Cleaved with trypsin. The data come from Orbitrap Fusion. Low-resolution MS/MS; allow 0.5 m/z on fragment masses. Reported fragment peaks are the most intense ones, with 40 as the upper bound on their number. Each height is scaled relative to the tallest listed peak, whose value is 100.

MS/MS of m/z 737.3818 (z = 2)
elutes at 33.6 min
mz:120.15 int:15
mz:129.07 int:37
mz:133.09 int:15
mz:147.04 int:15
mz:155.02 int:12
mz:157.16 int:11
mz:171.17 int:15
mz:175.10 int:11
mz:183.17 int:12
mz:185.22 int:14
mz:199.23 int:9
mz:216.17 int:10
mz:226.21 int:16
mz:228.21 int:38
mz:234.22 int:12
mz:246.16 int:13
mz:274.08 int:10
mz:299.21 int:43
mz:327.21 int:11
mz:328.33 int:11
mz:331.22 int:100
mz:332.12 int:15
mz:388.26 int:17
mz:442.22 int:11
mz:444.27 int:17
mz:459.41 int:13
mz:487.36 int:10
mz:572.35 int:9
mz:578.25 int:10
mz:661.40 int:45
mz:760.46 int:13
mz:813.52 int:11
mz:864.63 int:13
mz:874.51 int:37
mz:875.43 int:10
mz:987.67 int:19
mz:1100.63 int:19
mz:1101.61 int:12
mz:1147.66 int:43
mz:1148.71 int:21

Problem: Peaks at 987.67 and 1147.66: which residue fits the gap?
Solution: The gap amounts to 159.99; the matching residue is cysteine (C) with carbamidomethylation at residue mass 160.03.

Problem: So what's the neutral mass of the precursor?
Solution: It is 1472.749 Da, since (m/z − 1.00728) × 2 gives that value.

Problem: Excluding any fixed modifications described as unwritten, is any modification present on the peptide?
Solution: Yes, the peptide bears carbamidomethylation on C5 and carbamidomethylation on C10.

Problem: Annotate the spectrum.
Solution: y1 +K 147.04, y2 +S 234.22, y3 +P 331.22, y4 +I 444.27, y6 +GC[Carbamidomethyl] 661.40, y7 +V 760.46, y8 +N 874.51, y9 +L 987.67, y10 +C[Carbamidomethyl] 1147.66, b2 +LG 171.17, b3 +G 228.21, b4 +V 327.21, b5 +C[Carbamidomethyl] 487.36, b8 +LNV 813.52, y1-H2O 129.07, y2-H2O 216.17, a4 299.21, a6 572.35, y8 isotope 875.43, y10 isotope 1148.71

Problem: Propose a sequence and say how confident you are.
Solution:
1. LGGVC[Carbamidomethyl]LNVGC[Carbamidomethyl]IPSK | 0.99

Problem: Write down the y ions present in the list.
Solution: y1, y2, y3, y4, y6, y7, y8, y9 and y10.

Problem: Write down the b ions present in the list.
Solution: b2, b3, b4, b5 and b8.